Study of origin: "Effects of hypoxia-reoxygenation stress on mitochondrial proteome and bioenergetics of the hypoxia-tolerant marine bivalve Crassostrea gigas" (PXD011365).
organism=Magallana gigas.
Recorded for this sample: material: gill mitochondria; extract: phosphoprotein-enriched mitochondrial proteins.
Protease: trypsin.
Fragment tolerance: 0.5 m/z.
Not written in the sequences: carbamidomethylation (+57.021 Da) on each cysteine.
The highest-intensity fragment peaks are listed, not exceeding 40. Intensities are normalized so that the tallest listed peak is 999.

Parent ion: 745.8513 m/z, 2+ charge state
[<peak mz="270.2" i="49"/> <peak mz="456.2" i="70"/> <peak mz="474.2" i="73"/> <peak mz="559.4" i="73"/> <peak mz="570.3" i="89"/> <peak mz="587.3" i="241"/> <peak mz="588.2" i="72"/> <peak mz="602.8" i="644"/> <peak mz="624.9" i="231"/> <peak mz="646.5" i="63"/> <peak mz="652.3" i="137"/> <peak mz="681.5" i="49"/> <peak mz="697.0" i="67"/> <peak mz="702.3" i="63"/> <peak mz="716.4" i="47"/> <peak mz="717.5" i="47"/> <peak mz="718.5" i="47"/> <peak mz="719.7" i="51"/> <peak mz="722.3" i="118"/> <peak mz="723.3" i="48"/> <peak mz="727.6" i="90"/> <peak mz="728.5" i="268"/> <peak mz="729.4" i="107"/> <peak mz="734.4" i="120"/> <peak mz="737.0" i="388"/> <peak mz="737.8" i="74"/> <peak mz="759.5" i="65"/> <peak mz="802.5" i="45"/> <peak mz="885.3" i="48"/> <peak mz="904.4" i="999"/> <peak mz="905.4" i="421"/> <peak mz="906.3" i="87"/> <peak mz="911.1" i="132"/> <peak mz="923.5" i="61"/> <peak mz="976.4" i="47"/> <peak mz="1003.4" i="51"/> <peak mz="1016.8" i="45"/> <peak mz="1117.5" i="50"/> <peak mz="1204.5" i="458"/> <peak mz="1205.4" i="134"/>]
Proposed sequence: IEMNVPM[Oxidation]NELER, 90%
Modified residues: oxidation on M7
Precursor mass error: -1.6 ppm
Explained intensity: 43%
Cleavages seen: 4 of 11
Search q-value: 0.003
Source protein: Uncharacterized protein (A0A8W8IGH8)
Position in protein: 629-640
Species: Magallana gigas
Precursor neutral mass: 1489.688 Da
Explained peaks:
[<peak mz="270.2" i="49"/>(none) <peak mz="456.2" i="70"/>(none) <peak mz="474.2" i="73"/>(none) <peak mz="559.4" i="73"/>(none) <peak mz="570.3" i="89"/>(b5-NH3) <peak mz="587.3" i="241"/>(b5) <peak mz="588.2" i="72"/>(b5 isotope) <peak mz="602.8" i="644"/>(none) <peak mz="624.9" i="231"/>(y10^2+) <peak mz="646.5" i="63"/>(none) <peak mz="652.3" i="137"/>(none) <peak mz="681.5" i="49"/>(none) <peak mz="697.0" i="67"/>(none) <peak mz="702.3" i="63"/>(none) <peak mz="716.4" i="47"/>(none) <peak mz="717.5" i="47"/>(none) <peak mz="718.5" i="47"/>(none) <peak mz="719.7" i="51"/>(none) <peak mz="722.3" i="118"/>(none) <peak mz="723.3" i="48"/>(none) <peak mz="727.6" i="90"/>(none) <peak mz="728.5" i="268"/>(none) <peak mz="729.4" i="107"/>(none) <peak mz="734.4" i="120"/>(none) <peak mz="737.0" i="388"/>(prec-H2O^2+) <peak mz="737.8" i="74"/>(none) <peak mz="759.5" i="65"/>(none) <peak mz="802.5" i="45"/>(none) <peak mz="885.3" i="48"/>(none) <peak mz="904.4" i="999"/>(y7) <peak mz="905.4" i="421"/>(y7 isotope) <peak mz="906.3" i="87"/>(none) <peak mz="911.1" i="132"/>(none) <peak mz="923.5" i="61"/>(none) <peak mz="976.4" i="47"/>(none) <peak mz="1003.4" i="51"/>(y8) <peak mz="1016.8" i="45"/>(none) <peak mz="1117.5" i="50"/>(y9) <peak mz="1204.5" i="458"/>(none) <peak mz="1205.4" i="134"/>(none)]